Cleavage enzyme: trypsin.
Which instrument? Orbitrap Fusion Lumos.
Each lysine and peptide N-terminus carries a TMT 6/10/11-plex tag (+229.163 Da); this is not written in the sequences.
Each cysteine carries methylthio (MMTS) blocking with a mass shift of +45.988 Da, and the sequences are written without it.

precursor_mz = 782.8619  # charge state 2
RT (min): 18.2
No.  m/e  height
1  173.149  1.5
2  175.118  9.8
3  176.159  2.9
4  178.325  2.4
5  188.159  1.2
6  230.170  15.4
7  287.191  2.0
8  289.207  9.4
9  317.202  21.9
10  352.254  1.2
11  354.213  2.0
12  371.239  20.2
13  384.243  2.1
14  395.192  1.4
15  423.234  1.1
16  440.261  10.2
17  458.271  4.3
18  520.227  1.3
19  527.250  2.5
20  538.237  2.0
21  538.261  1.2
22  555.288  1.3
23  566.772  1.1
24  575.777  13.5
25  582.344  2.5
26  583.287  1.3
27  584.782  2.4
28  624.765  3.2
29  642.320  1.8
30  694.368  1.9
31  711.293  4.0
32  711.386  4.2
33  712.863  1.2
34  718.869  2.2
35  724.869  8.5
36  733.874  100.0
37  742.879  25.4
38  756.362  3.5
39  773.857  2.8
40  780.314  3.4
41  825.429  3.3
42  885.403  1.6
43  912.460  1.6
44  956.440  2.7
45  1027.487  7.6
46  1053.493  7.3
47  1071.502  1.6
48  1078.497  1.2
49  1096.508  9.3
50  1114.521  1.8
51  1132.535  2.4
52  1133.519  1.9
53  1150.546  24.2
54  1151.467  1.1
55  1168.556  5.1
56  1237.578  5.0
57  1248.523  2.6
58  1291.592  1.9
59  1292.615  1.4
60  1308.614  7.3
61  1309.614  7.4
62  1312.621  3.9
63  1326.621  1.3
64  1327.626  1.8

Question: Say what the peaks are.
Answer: 175.118 [y1], 230.170 [intact tag], 289.207 [a1], 317.202 [b1], 354.213 [y3-NH3], 371.239 [y3], 395.192 [internal PPAE], 440.261 [y4-H3PO4], 520.227 [y4-H2O], 527.250 [y10-H3PO4^2], 538.237 [y4], 555.288 [y5-H3PO4], 575.777 [y11-H3PO4^2], 582.344 [b4], 624.765 [y11^2], 642.320 [y6-H3PO4], 711.386 [b5], 733.874 [precursor-H3PO4^2], 756.362 [y7-H3PO4], 773.857 [precursor-H2O^2], 825.429 [b6], 885.403 [y8-H3PO4], 912.460 [b7], 956.440 [y9-H3PO4], 1027.487 [b8], 1053.493 [y10-H3PO4], 1096.508 [b9-H3PO4], 1150.546 [y11-H3PO4], 1151.467 [y10], 1248.523 [y11]

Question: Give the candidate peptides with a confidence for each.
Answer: SPPAENSDS(ph)PVR (prob. 99%)